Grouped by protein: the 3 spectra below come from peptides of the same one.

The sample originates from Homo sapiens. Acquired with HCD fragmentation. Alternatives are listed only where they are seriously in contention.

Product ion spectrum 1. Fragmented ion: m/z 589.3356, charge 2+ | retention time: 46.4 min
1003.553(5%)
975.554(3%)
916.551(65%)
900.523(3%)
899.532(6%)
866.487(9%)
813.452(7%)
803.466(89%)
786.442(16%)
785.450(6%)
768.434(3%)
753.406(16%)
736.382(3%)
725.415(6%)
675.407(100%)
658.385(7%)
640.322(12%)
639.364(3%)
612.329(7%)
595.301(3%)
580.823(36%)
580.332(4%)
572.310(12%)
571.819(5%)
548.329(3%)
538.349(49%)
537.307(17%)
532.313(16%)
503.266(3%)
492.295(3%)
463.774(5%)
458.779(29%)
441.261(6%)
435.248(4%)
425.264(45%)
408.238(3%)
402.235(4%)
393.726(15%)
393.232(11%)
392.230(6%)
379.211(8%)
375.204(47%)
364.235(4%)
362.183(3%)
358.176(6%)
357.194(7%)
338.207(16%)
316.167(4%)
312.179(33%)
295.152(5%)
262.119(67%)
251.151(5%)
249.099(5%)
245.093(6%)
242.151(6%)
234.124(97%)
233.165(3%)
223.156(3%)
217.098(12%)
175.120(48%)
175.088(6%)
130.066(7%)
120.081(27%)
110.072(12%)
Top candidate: NFLQHLLHR - 99%
Peak labels:
1003.553(5%) [b8]
975.554(3%) [a8]
916.551(65%) [y7]
900.523(3%) [none]
899.532(6%) [y7-NH3]
866.487(9%) [b7]
813.452(7%) [none]
803.466(89%) [y6]
786.442(16%) [y6-NH3]
785.450(6%) [none]
768.434(3%) [none]
753.406(16%) [b6]
736.382(3%) [b6-NH3]
725.415(6%) [a6]
675.407(100%) [y5]
658.385(7%) [y5-NH3]
640.322(12%) [b5]
639.364(3%) [none]
612.329(7%) [a5]
595.301(3%) [none]
580.823(36%) [precursor-NH3 2+]
580.332(4%) [precursor-H2O 2+]
572.310(12%) [none]
571.819(5%) [none]
548.329(3%) [none]
538.349(49%) [y4]
537.307(17%) [none]
532.313(16%) [y8 2+]
503.266(3%) [b4]
492.295(3%) [internal-LQHL]
463.774(5%) [none]
458.779(29%) [y7 2+]
441.261(6%) [none]
435.248(4%) [none]
425.264(45%) [y3]
408.238(3%) [y3-NH3]
402.235(4%) [y6 2+]
393.726(15%) [y6-NH3 2+]
393.232(11%) [none]
392.230(6%) [none]
379.211(8%) [internal-LQH]
375.204(47%) [b3]
364.235(4%) [internal-HLL]
362.183(3%) [none]
358.176(6%) [b3-NH3]
357.194(7%) [b3-H2O]
338.207(16%) [y5 2+]
316.167(4%) [none]
312.179(33%) [y2]
295.152(5%) [y2-NH3]
262.119(67%) [b2]
251.151(5%) [internal-HL]
249.099(5%) [none]
245.093(6%) [b2-NH3]
242.151(6%) [internal-LQ]
234.124(97%) [a2]
233.165(3%) [none]
223.156(3%) [internal-HL-CO]
217.098(12%) [none]
175.120(48%) [y1]
175.088(6%) [none]
130.066(7%) [none]
120.081(27%) [F immonium]
110.072(12%) [H immonium]

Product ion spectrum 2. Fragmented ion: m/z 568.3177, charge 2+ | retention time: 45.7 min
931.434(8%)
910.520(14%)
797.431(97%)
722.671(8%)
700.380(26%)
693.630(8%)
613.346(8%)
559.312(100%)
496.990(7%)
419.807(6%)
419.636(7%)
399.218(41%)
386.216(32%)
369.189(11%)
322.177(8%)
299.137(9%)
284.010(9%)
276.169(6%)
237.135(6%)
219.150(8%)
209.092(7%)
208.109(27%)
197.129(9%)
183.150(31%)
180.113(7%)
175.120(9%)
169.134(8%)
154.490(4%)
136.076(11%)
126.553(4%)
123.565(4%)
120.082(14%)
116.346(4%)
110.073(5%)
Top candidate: QPIPSNIPNR - 99%
Peak labels:
931.434(8%) [none]
910.520(14%) [y8]
797.431(97%) [y7]
722.671(8%) [none]
700.380(26%) [y6]
693.630(8%) [none]
613.346(8%) [y5]
559.312(100%) [precursor-H2O 2+]
496.990(7%) [none]
419.807(6%) [none]
419.636(7%) [none]
399.218(41%) [y7 2+]
386.216(32%) [y3]
369.189(11%) [y3-NH3]
322.177(8%) [b3-NH3]
299.137(9%) [internal-PSN]
284.010(9%) [none]
276.169(6%) [none]
237.135(6%) [none]
219.150(8%) [none]
209.092(7%) [b2-NH3]
208.109(27%) [b2-H2O]
197.129(9%) [none]
183.150(31%) [none]
180.113(7%) [none]
175.120(9%) [y1]
169.134(8%) [none]
154.490(4%) [none]
136.076(11%) [none]
126.553(4%) [none]
123.565(4%) [none]
120.082(14%) [none]
116.346(4%) [none]
110.073(5%) [none]

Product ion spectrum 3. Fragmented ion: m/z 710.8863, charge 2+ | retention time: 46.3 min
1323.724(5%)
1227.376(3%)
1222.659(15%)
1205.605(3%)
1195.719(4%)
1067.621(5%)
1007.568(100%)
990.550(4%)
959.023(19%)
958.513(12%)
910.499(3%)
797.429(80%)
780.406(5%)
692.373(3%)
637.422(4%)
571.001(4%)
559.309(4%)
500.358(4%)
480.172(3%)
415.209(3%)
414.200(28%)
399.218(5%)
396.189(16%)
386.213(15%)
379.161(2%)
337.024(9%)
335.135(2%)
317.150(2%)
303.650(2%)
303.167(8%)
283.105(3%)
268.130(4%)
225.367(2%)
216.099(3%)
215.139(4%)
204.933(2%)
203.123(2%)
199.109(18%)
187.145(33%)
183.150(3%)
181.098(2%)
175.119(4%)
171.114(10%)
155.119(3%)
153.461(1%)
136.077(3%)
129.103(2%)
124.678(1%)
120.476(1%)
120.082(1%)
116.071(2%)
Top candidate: PTSQPIPSNIPNR - 99%
Peak labels:
1323.724(5%) [none]
1227.376(3%) [none]
1222.659(15%) [y11]
1205.605(3%) [none]
1195.719(4%) [none]
1067.621(5%) [none]
1007.568(100%) [y9]
990.550(4%) [none]
959.023(19%) [none]
958.513(12%) [none]
910.499(3%) [none]
797.429(80%) [y7]
780.406(5%) [y7-NH3]
692.373(3%) [none]
637.422(4%) [none]
571.001(4%) [none]
559.309(4%) [y10-H2O 2+]
500.358(4%) [none]
480.172(3%) [none]
415.209(3%) [none]
414.200(28%) [b4]
399.218(5%) [y7 2+]
396.189(16%) [b4-H2O]
386.213(15%) [y3]
379.161(2%) [none]
337.024(9%) [none]
335.135(2%) [none]
317.150(2%) [none]
303.650(2%) [none]
303.167(8%) [none]
283.105(3%) [none]
268.130(4%) [b3-H2O]
225.367(2%) [none]
216.099(3%) [internal-SQ]
215.139(4%) [none]
204.933(2%) [none]
203.123(2%) [none]
199.109(18%) [b2]
187.145(33%) [none]
183.150(3%) [none]
181.098(2%) [b2-H2O]
175.119(4%) [y1]
171.114(10%) [a2]
155.119(3%) [none]
153.461(1%) [none]
136.077(3%) [none]
129.103(2%) [none]
124.678(1%) [none]
120.476(1%) [none]
120.082(1%) [none]
116.071(2%) [none]

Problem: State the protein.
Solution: E3 ubiquitin-protein ligase RNF166 (RNF166, Q96A37).

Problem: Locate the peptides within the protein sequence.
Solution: PTSQPIPSNIPNR (135-147), QPIPSNIPNR (138-147), NFLQHLLHR (199-207).

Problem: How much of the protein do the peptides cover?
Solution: 22 of 237 amino acid residues (9%).